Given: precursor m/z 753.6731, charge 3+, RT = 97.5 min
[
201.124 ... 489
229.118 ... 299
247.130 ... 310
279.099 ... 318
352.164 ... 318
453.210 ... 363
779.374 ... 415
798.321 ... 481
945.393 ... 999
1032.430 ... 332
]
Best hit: DHVTNC(cam)AFSFQNSLLYDLD [probable]
Monoisotopic mass: 2257.9950 Da
Error: +1.1 ppm
Cleavages seen: 6 of 18
Protein's organism: Homo sapiens
Neutral mass: 2257.997 Da
Order not fixed by the main ion series: D1-V3, N5-A7, F10-D17, L18-D19
Fragment ions: 201.124: internal-VT, 229.118: y2-18, 247.130: y2, 279.099: internal-YD, 352.164: b3, 453.210: b4, 798.321: b7, 945.393: b8, 1032.430: b9

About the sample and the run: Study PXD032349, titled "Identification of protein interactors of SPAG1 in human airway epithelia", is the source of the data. The sample was obtained from Homo sapiens. Digestion: trypsin. The mass spectrometer used was Q Exactive HF, with HCD as the fragmentation method.